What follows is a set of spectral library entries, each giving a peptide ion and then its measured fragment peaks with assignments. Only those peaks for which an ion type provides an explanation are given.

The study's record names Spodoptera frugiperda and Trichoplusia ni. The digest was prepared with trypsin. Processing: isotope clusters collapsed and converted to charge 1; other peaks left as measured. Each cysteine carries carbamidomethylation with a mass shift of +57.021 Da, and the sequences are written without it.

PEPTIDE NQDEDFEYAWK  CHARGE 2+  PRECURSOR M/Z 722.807
mz=120.081 int=209 <imm. F>
mz=129.102 int=376 <y(1)-H2O>
mz=130.086 int=225 <y(1)-NH3>
mz=136.076 int=206 <imm. Y>
mz=147.113 int=618 <y(1)>
mz=159.092 int=426 <imm. W>
mz=226.083 int=643 <b(2)-NH3>
mz=235.107 int=87 <int. YA>
mz=243.110 int=519 <b(2)>
mz=277.117 int=96 <int. FE>
mz=316.166 int=206 <y(2)-NH3>
mz=333.193 int=925 <y(2)>
mz=341.111 int=98 <b(3)-NH3>
mz=358.140 int=163 <b(3)>
mz=360.103 int=191 <int. DED>
mz=392.145 int=258 <int. EDF>
mz=404.231 int=836 <y(3)>
mz=567.292 int=999 <y(4)>
mz=656.784 int=160 <y(10)-H2O++>
mz=678.325 int=86 <y(5)-H2O>
mz=696.338 int=466 <y(5)>
mz=843.410 int=735 <y(6)>
mz=958.429 int=801 <y(7)>
mz=1069.462 int=178 <y(8)-H2O>
mz=1087.474 int=778 <y(8)>
mz=1202.500 int=994 <y(9)>
Match probability: 99%

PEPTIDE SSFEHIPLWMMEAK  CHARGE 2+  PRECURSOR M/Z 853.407
mz=120.081 int=57 <imm. F>
mz=129.103 int=27 <y(1)-H2O>
mz=147.113 int=38 <y(1)>
mz=218.150 int=142 <y(2)>
mz=304.131 int=56 <b(3)-H2O>
mz=329.185 int=50 <y(3)-H2O>
mz=347.194 int=43 <y(3)>
mz=397.223 int=54 <int. PLW>
mz=478.233 int=63 <y(4)>
mz=528.264 int=64 <int. PLWM>
mz=560.245 int=200 <a(5)>
mz=588.243 int=401 <b(5)>
mz=609.276 int=139 <y(5)>
mz=673.334 int=76 <a(6)>
mz=701.320 int=280 <b(6)>
mz=788.348 int=54 <int. PLWMME>
mz=795.347 int=56 <y(6)>
mz=1005.493 int=999 <y(8)>
mz=1118.568 int=69 <y(9)>
Match probability: 99%